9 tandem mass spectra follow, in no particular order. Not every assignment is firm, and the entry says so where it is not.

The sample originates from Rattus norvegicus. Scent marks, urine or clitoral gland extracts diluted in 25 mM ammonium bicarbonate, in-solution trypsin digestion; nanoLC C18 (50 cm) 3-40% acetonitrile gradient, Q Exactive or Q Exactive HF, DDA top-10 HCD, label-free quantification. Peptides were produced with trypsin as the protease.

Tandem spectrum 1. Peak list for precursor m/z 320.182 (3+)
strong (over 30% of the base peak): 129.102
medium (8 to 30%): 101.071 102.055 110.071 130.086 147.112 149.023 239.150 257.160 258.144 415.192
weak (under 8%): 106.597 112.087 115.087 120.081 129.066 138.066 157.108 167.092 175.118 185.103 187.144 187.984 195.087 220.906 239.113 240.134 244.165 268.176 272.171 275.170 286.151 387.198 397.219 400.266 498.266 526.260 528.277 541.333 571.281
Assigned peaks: 147.112 = y1 +K; 275.170 = y2 +Q; 571.281 = b4; 286.151 = b4²⁺; 129.102 = y1-H2O; 130.086 = y1-NH3; 257.160 = y2-H2O; 258.144 = y2-NH3; 239.150 = b2-NH3; 120.081 = b2-NH3²⁺; 101.071 = Q immonium; 102.055 = E immonium; 112.087 = R-NH3 immonium
Ranking: {"VRE[Carbamidomethyl]EIQK": 0.20, "VREE[Carbamidomethyl]IQK": 0.20, "[Carbamidomethyl]-VREEIQK": 0.20}
Too few site-determining ions to place the modification firmly.

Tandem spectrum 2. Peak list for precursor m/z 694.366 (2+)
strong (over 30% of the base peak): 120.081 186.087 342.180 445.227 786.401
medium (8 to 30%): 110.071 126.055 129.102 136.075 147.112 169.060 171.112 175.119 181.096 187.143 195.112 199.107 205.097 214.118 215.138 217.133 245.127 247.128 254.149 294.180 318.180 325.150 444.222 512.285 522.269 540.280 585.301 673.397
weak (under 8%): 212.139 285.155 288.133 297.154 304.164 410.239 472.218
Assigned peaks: 247.128 = y2 +LD; 445.227 = y4 +PT; 786.401 = y7 +PPF; 186.087 = b2 +AN; 285.155 = b3 +V; 342.180 = b4 +G; 169.060 = b2-NH3; 325.150 = b4-NH3; 472.218 = b5-NH3; 585.301 = b6-NH3; 171.112 = internal-PT-CO; 181.096 = internal-PT-H2O; 187.143 = internal-TL-CO; 195.112 = internal-PP; 199.107 = internal-PT; 205.097 = internal-GF; 214.118 = internal-NV; 215.138 = internal-TL; 217.133 = internal-PF-CO; 245.127 = internal-PF; 304.164 = internal-VGF; 318.180 = internal-GFL; 540.280 = internal-PPFPT; 120.081 = F immonium
Ranking: {"ANVGFLPPFPTLD": 0.99}
Share of listed intensity explained: 75% | Peptide ends: one end was not made by the enzyme | Order not shown by the fragments: A1-N2, F5-L6, P7-F9, P10-T11, L12-D13

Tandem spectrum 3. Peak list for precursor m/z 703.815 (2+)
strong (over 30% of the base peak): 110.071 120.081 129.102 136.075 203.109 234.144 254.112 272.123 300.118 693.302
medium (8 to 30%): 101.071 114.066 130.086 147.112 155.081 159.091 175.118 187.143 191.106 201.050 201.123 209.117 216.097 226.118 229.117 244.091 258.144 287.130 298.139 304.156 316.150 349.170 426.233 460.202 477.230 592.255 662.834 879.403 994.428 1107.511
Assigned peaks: 147.112 = y1 +K; 234.144 = y2 +S; 349.170 = y3 +D; 477.230 = y4 +Q; 592.255 = y5 +D; 693.302 = y6 +T; 879.403 = y8 +SV; 994.428 = y9 +D; 1107.511 = y10 +L; 201.050 = b2 +[Formyl]-DG; 300.118 = b3 +V; 129.102 = y1-H2O; 130.086 = y1-NH3; 460.202 = y4-NH3; 272.123 = a3; 201.123 = internal-VT; 216.097 = internal-DQ-CO; 229.117 = internal-LD; 244.091 = internal-DQ; 298.139 = internal-LDS-H2O; 316.150 = internal-LDS; 101.071 = Q immonium
Ranking: {"[Formyl]-DGVLDSVTDQDSK": 0.85}
Share of listed intensity explained: 60% | Order not shown by the fragments: D1-G2, S6-V7

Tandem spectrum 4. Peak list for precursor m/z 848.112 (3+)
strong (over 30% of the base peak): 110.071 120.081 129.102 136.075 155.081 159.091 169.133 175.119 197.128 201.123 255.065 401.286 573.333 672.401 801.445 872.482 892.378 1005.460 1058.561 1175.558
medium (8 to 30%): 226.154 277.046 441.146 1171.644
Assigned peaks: 175.119 = y1 +R; 401.286 = y3 +II; 573.333 = y5 +GD; 672.401 = y6 +V; 801.445 = y7 +E; 872.482 = y8 +A; 1058.561 = y9 +W; 1171.644 = y10 +I; 155.081 = b2 +GP; 892.378 = b8; 1005.460 = b9 +I; 1175.558 = b11 +LG; 169.133 = internal-PV-CO; 197.128 = internal-PV; 110.071 = H immonium; 159.091 = W immonium
Ranking: {"GPDEEH[Carbamidomethyl]LGILGPVIWAEVGDIIR": 0.35, "GPDEE[Carbamidomethyl]HLGILGPVIWAEVGDIIR": 0.10, "GPDE[Carbamidomethyl]EHLGILGPVIWAEVGDIIR": 0.10, "GPD[Carbamidomethyl]EEHLGILGPVIWAEVGDIIR": 0.10}
Too few site-determining ions to place the modification firmly.

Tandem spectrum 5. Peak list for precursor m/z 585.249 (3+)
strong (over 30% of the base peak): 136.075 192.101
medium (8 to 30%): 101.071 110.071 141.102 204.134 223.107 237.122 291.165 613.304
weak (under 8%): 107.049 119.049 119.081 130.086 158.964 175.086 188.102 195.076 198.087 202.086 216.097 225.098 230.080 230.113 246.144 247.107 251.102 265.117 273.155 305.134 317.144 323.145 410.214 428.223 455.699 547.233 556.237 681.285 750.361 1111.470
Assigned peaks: no assignments
Ranking: unassigned

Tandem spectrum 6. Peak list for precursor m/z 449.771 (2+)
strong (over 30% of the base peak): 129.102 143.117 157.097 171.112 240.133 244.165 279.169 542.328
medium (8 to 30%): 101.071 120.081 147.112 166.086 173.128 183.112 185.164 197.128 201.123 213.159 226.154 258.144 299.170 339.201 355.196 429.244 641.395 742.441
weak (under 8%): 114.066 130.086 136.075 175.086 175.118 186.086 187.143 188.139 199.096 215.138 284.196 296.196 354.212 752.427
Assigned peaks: 147.112 = y1 +K; 542.328 = y5; 641.395 = y6 +V; 742.441 = y7 +T; 157.097 = b1 +[Carbamyl]-L; 258.144 = b2 +T; 752.427 = b7; 130.086 = y1-NH3; 240.133 = b2-H2O; 339.201 = b3-H2O; 129.102 = a1
Ranking: {"[Carbamyl]-LTVNAPIK": 0.80, "[Carbamyl]-LTVNAIPK": 0.10}
Two adjacent residues could be the other way round.

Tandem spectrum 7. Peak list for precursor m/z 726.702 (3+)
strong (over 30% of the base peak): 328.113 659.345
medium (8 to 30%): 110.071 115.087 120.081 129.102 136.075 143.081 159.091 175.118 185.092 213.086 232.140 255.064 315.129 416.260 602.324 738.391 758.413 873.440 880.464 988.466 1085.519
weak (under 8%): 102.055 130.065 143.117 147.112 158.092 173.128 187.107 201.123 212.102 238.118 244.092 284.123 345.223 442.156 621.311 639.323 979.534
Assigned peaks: 175.118 = y1 +R; 232.140 = y2 +G; 345.223 = y3 +L; 416.260 = y4 +A; 602.324 = y6 +GE; 659.345 = y7 +G; 758.413 = y8 +V; 873.440 = y9 +D; 988.466 = y10 +D; 1085.519 = y11 +P; 143.081 = b2 +AA; 880.464 = b9; 979.534 = b10 +V; 158.092 = y1-NH3; 115.087 = a2; 185.092 = internal-PD-CO; 212.102 = internal-NP; 213.086 = internal-PD; 244.092 = internal-GGE; 315.129 = internal-GGEA; 328.113 = internal-PDD; 442.156 = internal-NPDD; 102.055 = E immonium; 159.091 = W immonium
Ranking: {"AAVN[Ammonia-loss]GLWGKVNPDDVGGEALGR": 0.45}

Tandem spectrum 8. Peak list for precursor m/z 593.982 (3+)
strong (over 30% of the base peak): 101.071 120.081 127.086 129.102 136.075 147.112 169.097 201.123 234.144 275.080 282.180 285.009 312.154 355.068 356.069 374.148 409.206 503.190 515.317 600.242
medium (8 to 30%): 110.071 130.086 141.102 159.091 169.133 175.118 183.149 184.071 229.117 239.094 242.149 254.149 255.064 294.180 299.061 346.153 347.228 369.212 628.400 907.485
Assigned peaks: 147.112 = y1 +K; 234.144 = y2 +S; 347.228 = y3 +L; 515.317 = y5 +PA; 628.400 = y6 +L; 275.080 = b2 +[Carbamidomethyl]-C[Carbamidomethyl]G; 374.148 = b3 +V; 503.190 = b4 +E; 600.242 = b5 +P; 129.102 = y1-H2O; 130.086 = y1-NH3; 201.123 = y4-NH3²⁺; 346.153 = a3; 282.180 = internal-LPA; 294.180 = internal-PPV; 312.154 = internal-PVD; 369.212 = internal-PALS; 409.206 = internal-PPVD; 101.071 = Q immonium
Ranking: {"[Carbamidomethyl]-C[Carbamidomethyl]GVEPPVDIQLPALSK": 0.75}

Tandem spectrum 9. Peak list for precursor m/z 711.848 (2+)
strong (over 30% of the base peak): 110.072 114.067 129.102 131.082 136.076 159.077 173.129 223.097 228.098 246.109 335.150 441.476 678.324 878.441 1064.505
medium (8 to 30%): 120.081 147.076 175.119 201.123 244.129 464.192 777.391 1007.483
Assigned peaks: 175.119 = y1 +R; 335.150 = y2 +C[Carbamidomethyl]; 464.192 = y3 +E; 678.324 = y5 +TI; 777.391 = y6 +V; 878.441 = y7 +T; 1007.483 = y8 +E; 1064.505 = y9 +G; 159.077 = b2 +SA; 246.109 = b3 +S; 228.098 = b3-H2O; 131.082 = a2; 173.129 = internal-SL-CO; 201.123 = internal-SL
Ranking: {"SASLGETVTIEC[Carbamidomethyl]R": 0.99}
Share of listed intensity explained: 69% | Peptide ends: one end was not made by the enzyme | Order not shown by the fragments: S1-A2, T9-I10